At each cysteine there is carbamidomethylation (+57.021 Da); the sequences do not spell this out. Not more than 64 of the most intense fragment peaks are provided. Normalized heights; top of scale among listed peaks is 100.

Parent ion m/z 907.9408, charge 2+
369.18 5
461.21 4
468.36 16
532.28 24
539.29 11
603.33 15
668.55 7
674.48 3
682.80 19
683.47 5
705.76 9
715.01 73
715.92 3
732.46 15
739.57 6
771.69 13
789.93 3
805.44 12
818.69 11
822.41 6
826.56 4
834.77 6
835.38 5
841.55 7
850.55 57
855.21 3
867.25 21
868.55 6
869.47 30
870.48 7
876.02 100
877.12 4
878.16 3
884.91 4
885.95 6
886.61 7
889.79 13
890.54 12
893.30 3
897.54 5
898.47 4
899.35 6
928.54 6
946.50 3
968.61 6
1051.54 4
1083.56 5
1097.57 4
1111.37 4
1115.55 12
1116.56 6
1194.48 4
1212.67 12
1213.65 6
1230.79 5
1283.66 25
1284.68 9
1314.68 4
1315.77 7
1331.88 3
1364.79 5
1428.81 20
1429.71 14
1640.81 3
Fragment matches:
532.28 → y4
603.33 → y5 +A
732.46 → y6 +E
869.47 → y7 +H
968.61 → y8 +V
1115.55 → y9 +F
1230.79 → y10 +D
1331.88 → y11 +T
1428.81 → y12 +P
715.01 → y12++
771.69 → y13++ +L
850.55 → y15++ +GT
946.50 → b9
1083.56 → b10 +H
1212.67 → b11 +E
1283.66 → b12 +A
1640.81 → b15 +PLM[Oxidation]
1097.57 → y9-H2O
1314.68 → y11-NH3
369.18 → b4-H2O
928.54 → b9-H2O
1194.48 → b11-H2O
870.48 → y7 M+1
1116.56 → y9 M+1
1284.68 → b12 M+1
1429.71 → y12 M+1
ID: DGTLPTDFVHEAPLM[Oxidation]R
Estimated probability: 99%
Modifications: oxidation on M15
Elemental formula: C79H123N21O26S
Calculated monoisotopic mass: 1813.8669 Da
Error: +0.1 ppm
Intensity explained: 52%
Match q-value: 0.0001
Residues whose order the peaks leave open: G2-T3, P13-M15

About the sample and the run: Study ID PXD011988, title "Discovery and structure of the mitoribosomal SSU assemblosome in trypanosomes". Material from Trypanosoma brucei brucei TREU927 was analysed. Experimental condition: strain: TREU927; material: affinity-purified mitoribosomal small subunit assembly intermediate. Proteins were digested with trypsin. The mass spectrometer used for acquisition was LTQ Orbitrap Elite. Fragment tolerance: 0.5 m/z.